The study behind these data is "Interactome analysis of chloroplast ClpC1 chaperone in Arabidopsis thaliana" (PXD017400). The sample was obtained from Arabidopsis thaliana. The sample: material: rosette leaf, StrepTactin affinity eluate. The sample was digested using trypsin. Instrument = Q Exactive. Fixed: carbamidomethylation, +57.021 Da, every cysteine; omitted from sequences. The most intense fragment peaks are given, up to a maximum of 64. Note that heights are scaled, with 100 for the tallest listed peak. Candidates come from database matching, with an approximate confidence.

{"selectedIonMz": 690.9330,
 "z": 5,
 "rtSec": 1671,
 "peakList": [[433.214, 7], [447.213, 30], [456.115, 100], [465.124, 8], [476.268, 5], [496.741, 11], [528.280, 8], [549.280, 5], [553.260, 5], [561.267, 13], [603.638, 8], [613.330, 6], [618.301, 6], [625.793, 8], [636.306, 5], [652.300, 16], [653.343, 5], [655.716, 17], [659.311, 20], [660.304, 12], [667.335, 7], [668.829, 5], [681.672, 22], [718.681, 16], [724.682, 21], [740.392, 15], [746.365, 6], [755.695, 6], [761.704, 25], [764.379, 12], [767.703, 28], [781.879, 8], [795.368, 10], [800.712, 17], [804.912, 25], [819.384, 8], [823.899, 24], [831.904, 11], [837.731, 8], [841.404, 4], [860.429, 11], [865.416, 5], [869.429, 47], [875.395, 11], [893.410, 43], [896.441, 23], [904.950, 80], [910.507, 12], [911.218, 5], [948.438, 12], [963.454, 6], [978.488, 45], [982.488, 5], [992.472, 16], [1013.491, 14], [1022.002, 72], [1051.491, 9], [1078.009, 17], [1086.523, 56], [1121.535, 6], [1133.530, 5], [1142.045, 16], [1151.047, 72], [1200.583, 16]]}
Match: SAPLSHNSQEVEESFAEEEFRHPTVHSIEK 90%
Calculated mass: 3449.6124 Da | Intensity explained: 56% | Bond coverage: 12 of 29 | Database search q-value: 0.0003 | Stretches of unproven order: S1-E10, E19-H22, P23-V25, S27-K30
Assignments:
476.268 y4
549.280 internal-PLSHN
603.638 y15^3
613.330 y5
681.672 y17^3
724.682 y18^3
740.392 y12^2
767.703 y19^3
800.712 y20^3
804.912 y13^2
860.429 y14-H2O^2
869.429 y14^2
896.441 y15-NH3^2
904.950 y15^2
910.507 y8
978.488 y16^2
992.472 b26^3
1013.491 y17-NH3^2
1022.002 y17^2
1051.491 b10
1078.009 y18-NH3^2
1086.523 y18^2
1133.530 b11-NH3
1142.045 y19-H2O^2
1151.047 y19^2
1200.583 y20^2